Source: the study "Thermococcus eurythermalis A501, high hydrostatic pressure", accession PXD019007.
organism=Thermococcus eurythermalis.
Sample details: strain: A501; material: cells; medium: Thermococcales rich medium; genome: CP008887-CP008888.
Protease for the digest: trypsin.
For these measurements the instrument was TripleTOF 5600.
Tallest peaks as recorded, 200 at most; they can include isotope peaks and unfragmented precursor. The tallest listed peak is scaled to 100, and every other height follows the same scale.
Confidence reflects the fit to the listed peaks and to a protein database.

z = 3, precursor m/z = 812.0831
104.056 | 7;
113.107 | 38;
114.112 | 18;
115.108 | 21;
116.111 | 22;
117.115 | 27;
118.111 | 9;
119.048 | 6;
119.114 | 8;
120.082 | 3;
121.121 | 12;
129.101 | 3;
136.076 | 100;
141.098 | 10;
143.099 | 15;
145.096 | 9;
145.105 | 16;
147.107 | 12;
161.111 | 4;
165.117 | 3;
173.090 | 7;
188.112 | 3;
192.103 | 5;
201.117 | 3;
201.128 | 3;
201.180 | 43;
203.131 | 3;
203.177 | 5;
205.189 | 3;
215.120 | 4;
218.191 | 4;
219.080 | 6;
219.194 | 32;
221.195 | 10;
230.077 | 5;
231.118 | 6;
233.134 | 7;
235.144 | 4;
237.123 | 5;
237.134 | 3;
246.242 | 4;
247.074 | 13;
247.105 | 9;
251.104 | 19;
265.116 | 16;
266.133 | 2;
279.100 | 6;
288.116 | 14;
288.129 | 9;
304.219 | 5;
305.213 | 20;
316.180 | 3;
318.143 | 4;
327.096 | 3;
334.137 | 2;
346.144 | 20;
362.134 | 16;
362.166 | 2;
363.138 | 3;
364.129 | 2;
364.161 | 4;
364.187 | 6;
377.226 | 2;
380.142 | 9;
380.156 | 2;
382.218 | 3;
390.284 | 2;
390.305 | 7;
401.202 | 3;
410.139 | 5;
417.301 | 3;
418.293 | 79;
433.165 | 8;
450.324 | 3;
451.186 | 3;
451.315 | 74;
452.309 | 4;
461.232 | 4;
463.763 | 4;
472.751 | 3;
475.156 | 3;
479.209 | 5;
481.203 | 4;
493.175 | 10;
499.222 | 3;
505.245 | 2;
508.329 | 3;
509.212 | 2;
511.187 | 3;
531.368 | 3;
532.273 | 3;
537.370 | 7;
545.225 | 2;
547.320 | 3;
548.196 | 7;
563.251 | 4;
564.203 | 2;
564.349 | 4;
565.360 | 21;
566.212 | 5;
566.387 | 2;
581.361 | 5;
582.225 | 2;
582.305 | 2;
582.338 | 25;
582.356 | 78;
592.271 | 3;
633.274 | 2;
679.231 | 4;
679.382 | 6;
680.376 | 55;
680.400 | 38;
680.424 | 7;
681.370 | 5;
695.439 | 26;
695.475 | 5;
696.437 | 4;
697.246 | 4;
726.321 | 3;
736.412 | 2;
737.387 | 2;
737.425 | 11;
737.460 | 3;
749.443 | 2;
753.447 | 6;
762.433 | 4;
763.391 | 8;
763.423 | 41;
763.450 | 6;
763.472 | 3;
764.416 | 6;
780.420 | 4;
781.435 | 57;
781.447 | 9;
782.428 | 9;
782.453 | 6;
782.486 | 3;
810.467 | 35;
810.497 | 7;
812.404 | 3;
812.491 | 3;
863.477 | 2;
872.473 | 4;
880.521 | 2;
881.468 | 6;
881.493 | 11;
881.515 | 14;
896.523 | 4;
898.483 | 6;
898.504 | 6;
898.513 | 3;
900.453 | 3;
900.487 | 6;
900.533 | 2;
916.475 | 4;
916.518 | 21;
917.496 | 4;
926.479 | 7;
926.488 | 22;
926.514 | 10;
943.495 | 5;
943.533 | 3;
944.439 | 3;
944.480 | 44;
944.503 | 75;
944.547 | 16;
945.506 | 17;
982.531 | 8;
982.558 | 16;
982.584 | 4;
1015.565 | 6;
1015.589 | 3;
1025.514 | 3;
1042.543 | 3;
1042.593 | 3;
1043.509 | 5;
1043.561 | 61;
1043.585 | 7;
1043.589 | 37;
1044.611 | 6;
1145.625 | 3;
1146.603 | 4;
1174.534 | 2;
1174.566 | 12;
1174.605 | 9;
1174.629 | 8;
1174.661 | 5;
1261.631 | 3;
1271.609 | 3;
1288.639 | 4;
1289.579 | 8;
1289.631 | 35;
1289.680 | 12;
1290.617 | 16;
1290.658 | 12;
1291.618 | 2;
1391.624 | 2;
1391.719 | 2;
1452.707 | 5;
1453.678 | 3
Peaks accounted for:
451.315 y1 +K[+304.2054]
582.356 y2 +M
695.439 y3 +I
810.467 y4 +D
881.515 y5 +A
982.558 y6 +T
1145.625 y7 +Y
418.293 b1 +[+304.2054]-L
565.360 b2 +F
680.400 b3 +D
781.435 b4 +T
944.503 b5 +Y
1043.561 b6 +V
1174.605 b7 +M
1289.631 b8 +D
1452.707 b9 +Y
564.349 y2-18
863.477 y5-18
763.423 b4-18
926.488 b5-18
1271.609 b8-18
390.305 a1
537.370 a2
1015.565 a6
1261.631 a8
145.096 TA-28 internal
173.090 TA internal
219.080 MD-28 internal
237.123 TY-28 internal
247.074 MD internal
247.105 TY-18 internal
265.116 TY internal
288.116 TAD internal
346.144 VMD internal
362.134 DTY-18 internal
364.187 TYV internal
380.142 DTY internal
401.202 TADI internal
410.139 MDY internal
479.209 DTYV internal
511.187 MDYT internal
136.076 imm Y
305.213 cleaved tag
113.107 reporter ion
114.112 reporter ion
115.108 reporter ion
116.111 reporter ion
117.115 reporter ion
118.111 reporter ion
119.114 reporter ion
121.121 reporter ion
363.138 DTY-18 internal isotope
696.437 y3 isotope
945.506 b5 isotope
Possible sequences:
1. [+304.2054]-LFDTYVMDYTADIMK[+304.2054]	almost certain
Modifications: an iTRAQ 8-plex tag on the N-terminus and an iTRAQ 8-plex tag on K15; Elemental formula: C97[13C]14H172N22[15N]2O32S2; Monoisotopic mass: 2433.2421 Da; Precursor mass error: -6.0 ppm; Share of listed intensity explained: 55%; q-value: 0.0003; Source protein: S-layer protein (TEU_07190, A0A097QUH3); Location: 431-445; Species: Thermococcus eurythermalis